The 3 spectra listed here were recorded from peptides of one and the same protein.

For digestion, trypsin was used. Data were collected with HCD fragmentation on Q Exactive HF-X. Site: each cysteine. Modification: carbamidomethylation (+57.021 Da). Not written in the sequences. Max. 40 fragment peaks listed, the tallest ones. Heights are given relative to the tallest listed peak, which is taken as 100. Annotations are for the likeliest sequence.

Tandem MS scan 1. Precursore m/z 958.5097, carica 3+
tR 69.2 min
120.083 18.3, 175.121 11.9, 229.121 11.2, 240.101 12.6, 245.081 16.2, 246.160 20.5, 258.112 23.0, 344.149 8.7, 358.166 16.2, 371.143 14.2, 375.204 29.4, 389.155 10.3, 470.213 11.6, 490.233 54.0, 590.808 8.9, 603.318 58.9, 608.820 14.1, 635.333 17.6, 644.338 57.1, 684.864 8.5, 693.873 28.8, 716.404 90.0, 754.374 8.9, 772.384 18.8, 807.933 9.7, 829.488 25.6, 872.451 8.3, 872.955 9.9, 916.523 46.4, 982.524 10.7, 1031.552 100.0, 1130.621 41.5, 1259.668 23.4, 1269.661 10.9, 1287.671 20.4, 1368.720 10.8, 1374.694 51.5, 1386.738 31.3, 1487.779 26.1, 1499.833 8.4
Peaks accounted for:
- 1031.55: y9
- 716.40: y6
- 603.32: y5
- 644.34: b11²⁺
- 490.23: y4
- 1374.69: y12
- 916.52: y8
- 1130.62: y10
- 1386.74: b12
- 375.20: y3
- 693.87: b12²⁺
- 1487.78: y13
- 829.49: y7
- 1259.67: y11
- 258.11: b2
- 246.16: y2
- 1287.67: b11
- 772.38: b6
- 120.08: immonium F
- 635.33: b11-H2O²⁺
- 358.17: int IDE
- 245.08: int DE
- 371.14: b3-H2O
- 608.82: b10²⁺
- 240.10: b2-H2O
- 175.12: y1
- 470.21: b4-H2O
- 229.12: int ID
- 1269.66: b11-H2O
- 1368.72: b12-H2O
- 982.52: b8
- 389.16: b3
- 872.96: b15²⁺ 13C
- 807.93: b14²⁺
- 754.37: b6-H2O
- 344.15: int DEV
- 684.86: b12-H2O²⁺
- 1499.83: b13
- 872.45: b15²⁺
Candidate sequences:
1. EQMVQRPLSFAVIDEVDSILIDEAR (very high, 99%)

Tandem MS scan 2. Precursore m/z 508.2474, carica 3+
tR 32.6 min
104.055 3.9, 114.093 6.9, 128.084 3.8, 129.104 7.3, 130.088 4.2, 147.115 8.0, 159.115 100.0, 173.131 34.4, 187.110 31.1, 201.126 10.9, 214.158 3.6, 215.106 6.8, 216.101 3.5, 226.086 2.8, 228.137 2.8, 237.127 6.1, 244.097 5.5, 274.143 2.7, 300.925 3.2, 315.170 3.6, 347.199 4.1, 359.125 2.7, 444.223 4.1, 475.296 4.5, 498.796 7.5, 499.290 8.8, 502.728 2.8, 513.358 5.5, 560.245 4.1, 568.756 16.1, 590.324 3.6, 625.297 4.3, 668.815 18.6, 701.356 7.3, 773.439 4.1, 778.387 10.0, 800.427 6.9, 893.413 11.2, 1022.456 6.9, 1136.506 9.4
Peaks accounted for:
- 159.12: a2
- 173.13: int SL-CO
- 187.11: b2
- 668.82: y12²⁺
- 568.76: y10²⁺
- 893.41: y8
- 201.13: int SL
- 778.39: y7
- 1136.51: y10
- 147.12: y1
- 129.10: y1-H2O
- 1022.46: y9
- 244.10: int NE
- 475.30: y4
- 625.30: y11²⁺
- 130.09: y1-NH3
- 560.25: y10-NH3²⁺
- 347.20: y3
- 104.06: immonium M
- 590.32: y5
- 315.17: int SLN
- 216.10: int NE-CO
- 228.14: int LN
- 502.73: y9-H2O²⁺
- 226.09: int NE-H2O
- 274.14: b3
- 359.13: int NED
Candidate sequences:
1. SVSLNEDGMDKAEK (very high, 99%)

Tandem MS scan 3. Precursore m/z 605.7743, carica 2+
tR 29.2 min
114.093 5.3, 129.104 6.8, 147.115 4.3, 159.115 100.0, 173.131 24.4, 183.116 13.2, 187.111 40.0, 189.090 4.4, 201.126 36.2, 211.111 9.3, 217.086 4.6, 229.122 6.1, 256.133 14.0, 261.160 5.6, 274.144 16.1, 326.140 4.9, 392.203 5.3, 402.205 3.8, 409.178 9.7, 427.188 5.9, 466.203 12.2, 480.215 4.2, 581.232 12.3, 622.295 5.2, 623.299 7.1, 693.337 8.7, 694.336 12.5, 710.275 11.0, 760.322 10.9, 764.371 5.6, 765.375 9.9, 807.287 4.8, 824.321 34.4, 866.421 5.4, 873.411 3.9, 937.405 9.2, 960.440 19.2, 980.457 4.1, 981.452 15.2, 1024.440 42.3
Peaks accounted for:
- 159.12: a2
- 1024.44: y9
- 187.11: b2
- 201.13: int SL
- 824.32: y7
- 173.13: int SL-CO
- 960.44: y9-CH4SO
- 274.14: b3
- 256.13: b3-H2O
- 183.12: int SL-H2O
- 581.23: y5
- 466.20: y4
- 710.28: y6
- 760.32: y7-CH4SO
- 409.18: y3
- 937.41: y8
- 129.10: y1-H2O
- 807.29: y7-NH3
- 147.12: y1
- 873.41: y8-CH4SO
- 402.21: y4-CH4SO
Candidate sequences:
1. SVSLNEDGM[+15.9949]DK (very high, 99%)
Another precursor seems to contribute: EVDTAATEMNK (2+, m/z 604.79): b2 229.12, y2 261.16, y3 392.20, y5 622.30, y6 693.34, y7 764.37

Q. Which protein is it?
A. Protein translocase subunit SecA (secA, A0A2X0R1Y7, Brochothrix thermosphacta).

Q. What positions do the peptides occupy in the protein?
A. EQMVQRPLSFAVIDEVDSILIDEAR (194-218), SVSLNEDGMDK (257-267), SVSLNEDGMDKAEK (257-270).

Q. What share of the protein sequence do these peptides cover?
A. Sequence coverage: 39/836 residues, 5%.